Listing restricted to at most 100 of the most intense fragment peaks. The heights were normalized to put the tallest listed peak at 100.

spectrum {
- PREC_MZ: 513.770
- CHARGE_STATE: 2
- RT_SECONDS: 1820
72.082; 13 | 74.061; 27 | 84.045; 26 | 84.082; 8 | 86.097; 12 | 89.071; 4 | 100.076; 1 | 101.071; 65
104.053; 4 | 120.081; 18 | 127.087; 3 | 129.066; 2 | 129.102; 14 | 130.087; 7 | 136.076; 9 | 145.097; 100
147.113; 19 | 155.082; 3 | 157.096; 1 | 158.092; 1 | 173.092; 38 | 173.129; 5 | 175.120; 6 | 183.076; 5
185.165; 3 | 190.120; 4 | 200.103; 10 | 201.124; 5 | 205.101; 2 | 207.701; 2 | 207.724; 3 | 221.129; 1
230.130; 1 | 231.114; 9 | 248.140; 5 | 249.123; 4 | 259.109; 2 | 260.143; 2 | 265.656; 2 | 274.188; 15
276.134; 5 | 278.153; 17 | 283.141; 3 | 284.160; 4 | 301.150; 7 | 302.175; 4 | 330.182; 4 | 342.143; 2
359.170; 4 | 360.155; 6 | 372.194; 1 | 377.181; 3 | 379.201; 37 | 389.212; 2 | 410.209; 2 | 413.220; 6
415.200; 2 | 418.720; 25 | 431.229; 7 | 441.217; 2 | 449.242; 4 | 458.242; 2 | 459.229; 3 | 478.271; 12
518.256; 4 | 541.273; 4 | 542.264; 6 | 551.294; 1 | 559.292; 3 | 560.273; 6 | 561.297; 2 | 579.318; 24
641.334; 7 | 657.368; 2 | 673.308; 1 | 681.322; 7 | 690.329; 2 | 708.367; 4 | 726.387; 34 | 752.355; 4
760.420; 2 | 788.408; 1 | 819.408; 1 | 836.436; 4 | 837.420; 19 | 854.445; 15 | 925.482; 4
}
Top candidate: TAQFTVTMK
Certainty: 0.99
Lower-ranked matches: none found
Monoisotopic mass: 1025.5216 Da
Matched intensity: 77%
Neutral mass: 1025.525 Da
Order not shown by the fragments: none
Fragment annotation:
72.082,V immonium
74.061,a(1)
84.045,Q-NH3 immonium
84.082,K-NH3 immonium
101.071,Q immonium
104.053,M immonium
120.081,F immonium
129.102,y(1)-H2O
130.087,y(1)-NH3
145.097,a(2)
147.113,y(1)
155.082,b(2)-H2O
173.092,b(2)
173.129,int(TV-CO)
200.103,int(AQ)
201.124,int(TV)
221.129,int(FT-CO)
231.114,int(FT-H2O)
248.140,int(QF-CO)
249.123,int(FT)
260.143,y(2)-H2O
276.134,int(QF)
278.153,y(2)
283.141,b(3)-H2O
301.150,b(3)
359.170,int(QFT-H2O)
377.181,int(QFT)
379.201,y(3)
418.720,y(7)-H2O²⁺
449.242,int(FTVT)
478.271,y(4)
579.318,y(5)
726.387,y(6)
836.436,y(7)-H2O
837.420,y(7)-NH3
854.445,y(7)
925.482,y(8)

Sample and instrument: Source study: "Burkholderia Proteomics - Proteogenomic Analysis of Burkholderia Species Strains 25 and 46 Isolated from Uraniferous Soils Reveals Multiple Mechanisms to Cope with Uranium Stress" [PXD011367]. Species: Burkholderia sp. H5.7(2011). Experimental condition: strain: SRS-46; genome: SAMN08567954; material: cells; treatment: untreated (no uranium); dose: 0 µM uranium; time: 1 day; medium: 4 M medium with 0.04% yeast extract. Protease for the digest: trypsin. Acquired on Q Exactive.